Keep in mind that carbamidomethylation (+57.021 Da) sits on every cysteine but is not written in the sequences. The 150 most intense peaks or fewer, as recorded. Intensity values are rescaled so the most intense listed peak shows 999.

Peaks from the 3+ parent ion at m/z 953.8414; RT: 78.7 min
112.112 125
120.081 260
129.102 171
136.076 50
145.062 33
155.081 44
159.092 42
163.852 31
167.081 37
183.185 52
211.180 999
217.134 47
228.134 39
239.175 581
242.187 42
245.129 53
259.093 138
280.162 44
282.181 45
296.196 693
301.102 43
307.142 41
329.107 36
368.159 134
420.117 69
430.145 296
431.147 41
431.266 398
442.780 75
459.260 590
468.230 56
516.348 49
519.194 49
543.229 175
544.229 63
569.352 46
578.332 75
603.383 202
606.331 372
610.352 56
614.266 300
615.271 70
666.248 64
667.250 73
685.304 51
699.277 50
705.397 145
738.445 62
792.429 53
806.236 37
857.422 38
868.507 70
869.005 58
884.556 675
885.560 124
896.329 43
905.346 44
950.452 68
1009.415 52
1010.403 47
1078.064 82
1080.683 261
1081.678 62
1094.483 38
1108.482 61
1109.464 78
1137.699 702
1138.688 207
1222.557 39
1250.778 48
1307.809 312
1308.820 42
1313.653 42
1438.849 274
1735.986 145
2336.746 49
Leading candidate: (+26)-IVGYFVSGCDPSIMGIGPVPAISGALKK, high, 90%
Modifications: an acetaldehyde adduct on the N-terminus; Calculated monoisotopic mass: 2858.5074 Da; Mass error: -1.8 ppm; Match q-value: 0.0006
Peak annotations: a1 = 112.112, F immonium = 120.081, y1-18 = 129.102, Y immonium = 136.076, internal SG = 145.062, internal GP = 155.081, a2 = 211.180, internal GIG = 228.134, b2 = 239.175, internal LK = 242.187, internal PAI = 282.181, b3 = 296.196, internal GYF = 368.159, internal SGCD = 420.117, a4 = 431.266, y9(2+) = 442.780, b4 = 459.260, y5 = 516.348, y12(2+) = 569.352, a5 = 578.332, y6 = 603.383, b5 = 606.331, b6 = 705.397, b7 = 792.429, y18(2+) = 868.507, y18(2+) isotope = 869.005, y9 = 884.556, y9 isotope = 885.560, y22(2+) = 1078.064, y11 = 1080.683, y11 isotope = 1081.678, y12 = 1137.699, y13 = 1250.778, y14 = 1307.809, y14 isotope = 1308.820, y15 = 1438.849

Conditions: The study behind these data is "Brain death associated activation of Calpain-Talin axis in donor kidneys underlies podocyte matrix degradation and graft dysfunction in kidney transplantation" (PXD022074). The material is from Homo sapiens. Protease for the digest: trypsin. Mass spectrometer: Q Exactive HF.